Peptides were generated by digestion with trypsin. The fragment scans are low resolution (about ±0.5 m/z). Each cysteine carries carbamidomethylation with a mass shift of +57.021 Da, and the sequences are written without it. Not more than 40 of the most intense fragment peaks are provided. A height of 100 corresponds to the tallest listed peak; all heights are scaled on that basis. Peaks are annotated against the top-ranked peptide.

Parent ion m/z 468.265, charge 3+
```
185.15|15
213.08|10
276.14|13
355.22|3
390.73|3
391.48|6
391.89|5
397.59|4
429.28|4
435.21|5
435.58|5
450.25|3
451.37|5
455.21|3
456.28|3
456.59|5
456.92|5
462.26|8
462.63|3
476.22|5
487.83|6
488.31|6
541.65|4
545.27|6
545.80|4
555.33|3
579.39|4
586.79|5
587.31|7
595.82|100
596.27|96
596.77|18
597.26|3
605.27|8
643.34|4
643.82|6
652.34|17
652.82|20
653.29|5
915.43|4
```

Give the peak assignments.
- y2 +TR, 276.14
- y4 +AE, 476.22
- y5 +E, 605.27
- y8(2+) +KLK, 487.83
- y9(2+) +D, 545.27
- y10(2+) +T, 595.82
- y11(2+) +L, 652.82
- b2 +VL, 213.08
- b4 +TD, 429.28
- a2, 185.15

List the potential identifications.
VLTDKLKEAETR (prob. 0.99)

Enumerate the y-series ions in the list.
y2, y4, y5, y8, y9, y10 and y11.